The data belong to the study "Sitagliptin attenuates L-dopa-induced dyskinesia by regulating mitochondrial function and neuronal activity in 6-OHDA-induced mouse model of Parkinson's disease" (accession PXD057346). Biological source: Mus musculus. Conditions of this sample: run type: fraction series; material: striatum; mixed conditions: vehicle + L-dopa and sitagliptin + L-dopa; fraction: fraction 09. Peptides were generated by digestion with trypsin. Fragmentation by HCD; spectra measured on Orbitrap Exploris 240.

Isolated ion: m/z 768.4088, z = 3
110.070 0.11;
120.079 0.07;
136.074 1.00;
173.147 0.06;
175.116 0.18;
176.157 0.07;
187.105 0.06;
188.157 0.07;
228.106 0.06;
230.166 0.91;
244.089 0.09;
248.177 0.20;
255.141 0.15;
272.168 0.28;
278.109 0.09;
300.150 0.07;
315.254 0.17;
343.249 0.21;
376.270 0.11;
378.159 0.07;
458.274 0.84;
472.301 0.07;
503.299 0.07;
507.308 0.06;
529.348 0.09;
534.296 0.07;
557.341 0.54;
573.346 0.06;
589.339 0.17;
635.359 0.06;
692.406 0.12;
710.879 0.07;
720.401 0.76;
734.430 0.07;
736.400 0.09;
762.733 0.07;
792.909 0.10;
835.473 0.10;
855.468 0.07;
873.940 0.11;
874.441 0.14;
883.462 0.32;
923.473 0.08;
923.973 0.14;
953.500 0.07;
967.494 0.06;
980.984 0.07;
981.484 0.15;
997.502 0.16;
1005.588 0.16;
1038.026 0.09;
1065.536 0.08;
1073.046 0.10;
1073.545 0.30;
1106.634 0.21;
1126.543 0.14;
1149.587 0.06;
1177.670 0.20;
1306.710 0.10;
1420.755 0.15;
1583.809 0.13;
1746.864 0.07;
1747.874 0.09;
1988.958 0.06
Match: (tmt)-IN(deam)VYYNEATGGK(tmt)YVPR
Conf.: 0.99
Modified residues: a TMT 6/10/11-plex tag on the N-terminus, deamidation on N2 and a TMT 6/10/11-plex tag on K12 | Molecular formula: C100[13C]8H165N23[15N]2O30 | Precursor error: -13.8 ppm | Species: Mus musculus
Fragment assignments: immonium Y at 136.074, y1 at 175.116, cleaved tag at 230.166, NE internal at 244.089, y2-17 at 255.141, y2 at 272.168, YN internal at 278.109, a1 at 315.254, b1 at 343.249, N(deam)VY internal at 378.159, b2 at 458.274, GGK(tmt) internal at 472.301, y7^2 at 503.299, a3 at 529.348, y4 at 534.296, b3 at 557.341, TGGK(tmt) internal at 573.346, y9^2 at 589.339, GGK(tmt)Y internal at 635.359, a4 at 692.406, y11^2 at 710.879, b4 at 720.401, precursor-17^3 at 762.733, a5 at 855.468, y13^2 at 873.940, y13^2 isotope at 874.441, b5 at 883.462, y14^2 at 923.473, y14^2 isotope at 923.973, y15^2 at 980.984, y15^2 isotope at 981.484, b6 at 997.502, y7 at 1005.588, y8 at 1106.634, b7 at 1126.543, y9 at 1177.670, y10 at 1306.710, y11 at 1420.755, y12 at 1583.809, y13 at 1746.864, y13 isotope at 1747.874